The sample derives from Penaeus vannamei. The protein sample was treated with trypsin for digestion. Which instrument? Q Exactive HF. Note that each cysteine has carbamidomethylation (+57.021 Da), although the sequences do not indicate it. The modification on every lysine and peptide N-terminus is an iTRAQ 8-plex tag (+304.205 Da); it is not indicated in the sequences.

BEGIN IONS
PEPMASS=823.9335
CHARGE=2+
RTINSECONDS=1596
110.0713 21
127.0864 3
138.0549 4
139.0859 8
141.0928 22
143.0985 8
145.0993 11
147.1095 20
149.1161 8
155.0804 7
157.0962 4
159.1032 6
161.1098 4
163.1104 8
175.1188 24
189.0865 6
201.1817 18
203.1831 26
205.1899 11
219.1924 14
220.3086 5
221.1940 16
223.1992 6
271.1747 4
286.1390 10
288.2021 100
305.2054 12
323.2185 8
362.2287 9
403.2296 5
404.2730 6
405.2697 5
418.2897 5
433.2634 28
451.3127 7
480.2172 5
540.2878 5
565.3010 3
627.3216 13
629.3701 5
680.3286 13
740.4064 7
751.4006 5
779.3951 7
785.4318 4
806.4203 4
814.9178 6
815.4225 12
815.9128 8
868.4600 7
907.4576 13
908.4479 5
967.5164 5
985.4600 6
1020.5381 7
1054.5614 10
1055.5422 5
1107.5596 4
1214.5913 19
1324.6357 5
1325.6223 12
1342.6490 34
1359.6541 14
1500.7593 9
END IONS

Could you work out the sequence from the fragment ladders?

Precursor: m/z 823.9335; charge: 2+; neutral mass: 1645.852 Da.

Series: y; read from: C-terminus; start: water plus a proton (19.018):
y1 175.1188: +156.1010 = R
y2 288.2021: +113.0833 = L/I
y3 403.2296: +115.0275 = D
y4 540.2878: +137.0582 = H
y5 627.3216: +87.0338 = S
y6 740.4064: +113.0848 = L/I
y7 868.4600: +128.0536 = Q
y8 967.5164: +99.0564 = V
y9 1054.5614: +87.0450 = S
y10 1214.5913: +160.0299 = C(+57.02)
From the end of the y ladder to the whole peptide (MH+): 432.27 = Q with the terminal +304.21

b ions: N-terminus first, starting mass one proton (1.007):
b1 433.2634: +432.2561 = Q with the terminal +304.21
b3 680.3286: +247.0652 = a mass that would fit C(+57.02) + S
b4 779.3951: +99.0665 = V
b5 907.4576: +128.0625 = Q
b6 1020.5381: +113.0805 = L/I
b7 1107.5596: +87.0215 = S
b9 1359.6541: +252.0945 = a mass that would fit D + H
What remains between the final b ion and the whole peptide (MH+, less water)? 269.20 = a mass that would fit L/I + R

The spectrum is assigned to QCSVQISHDLR, calculated mass 1645.851 Da. The mass differences alone cannot distinguish L from I.

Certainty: very high, 99%
Assigned peaks:
y1 175.12
y2 288.20
y3 403.23
y4 540.29
y5 627.32
y6 740.41
y7 868.46
y8 967.52
y9 1054.56
y10 1214.59
b1 433.26
b3 680.33
b4 779.40
b5 907.46
b6 1020.54
b7 1107.56
b9 1359.65
y2-NH3 271.17
b9-NH3 1342.65
a1 405.27
a2 565.30
a4 751.40
parent-H2O++ 814.92
parent-NH3++ 815.42
Imm-H 110.07